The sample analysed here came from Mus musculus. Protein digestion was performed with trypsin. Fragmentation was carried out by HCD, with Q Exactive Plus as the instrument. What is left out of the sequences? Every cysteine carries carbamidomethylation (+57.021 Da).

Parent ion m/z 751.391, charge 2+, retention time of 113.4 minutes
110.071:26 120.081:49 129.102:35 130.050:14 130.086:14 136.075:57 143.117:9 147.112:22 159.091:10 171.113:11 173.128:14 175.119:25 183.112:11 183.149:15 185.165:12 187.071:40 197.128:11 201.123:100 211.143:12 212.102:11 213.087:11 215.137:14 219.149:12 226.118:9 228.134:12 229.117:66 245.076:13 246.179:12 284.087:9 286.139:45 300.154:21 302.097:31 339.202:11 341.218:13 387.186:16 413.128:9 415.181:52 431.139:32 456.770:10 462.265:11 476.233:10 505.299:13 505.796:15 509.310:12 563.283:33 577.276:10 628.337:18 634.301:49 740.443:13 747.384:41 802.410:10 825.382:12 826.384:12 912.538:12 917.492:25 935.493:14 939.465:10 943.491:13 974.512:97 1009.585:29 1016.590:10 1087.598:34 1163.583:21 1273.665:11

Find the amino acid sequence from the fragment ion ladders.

Neutral mass 1500.767 Da (precursor m/z 751.391, 2+).

In the y series, reading runs from the C-terminus and begins at water plus a proton (19.018):
y1 147.112: +128.094 = K
y2 246.179: +99.067 = V
y4 476.233: +230.054 = perhaps D + D
y5 577.276: +101.043 = T
y6 634.301: +57.025 = G
y7 747.384: +113.083 = L/I
y9 917.492: +170.108 = a gap that may be A + V, or G + L/I (this step gives no order)
y10 974.512: +57.020 = G
y11 1087.598: +113.086 = L/I
y ion 1273.665: +186.067 = a gap that may be W, or A + D, or E + G (this step gives no order)
From the last y ion to the whole peptide (MH+): 228.11 = a gap that may be D + L/I, or E + V, or M + P (this step gives no order)

b ions read from the N-terminal end; the starting point is a proton (1.007):
b2 229.117: +228.110 = a gap that may be D + L/I, or E + V, or M + P (this step gives no order)
b3 286.139: +57.022 = G
b4 415.181: +129.042 = E

Combined: {228.110}GELG{170.108}LGT{230.054}VK. These steps give only the mass of each gap. L stands for leucine or isoleucine, which have the same mass.

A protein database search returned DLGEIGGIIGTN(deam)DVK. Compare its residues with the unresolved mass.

Gap 228.110 -> DL (228.111)
Gap 170.108 -> GI (170.106)
Gap 230.054 -> N(deam)D (230.054)
Total: 1500.767 Da calculated, 1500.767 Da from the precursor.

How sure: good
Labelled peaks: y1-H2O 129.102 | y1-NH3 130.086 | int(LG-CO) 143.117 | y1 147.112 | int(LG) 171.113 | int(GE) 187.071 | a2 201.123 | int(IGG) 228.134 | b2 229.117 | y2 246.179 | b3 286.139 | int(LGE) 300.154 | int(IGGI) 341.218 | a4 387.186 | b4 415.181 | y4 476.233 | y5 577.276 | y6 634.301 | y7 747.384 | y9 917.492 | y10 974.512 | y11 1087.598 | y13 1273.665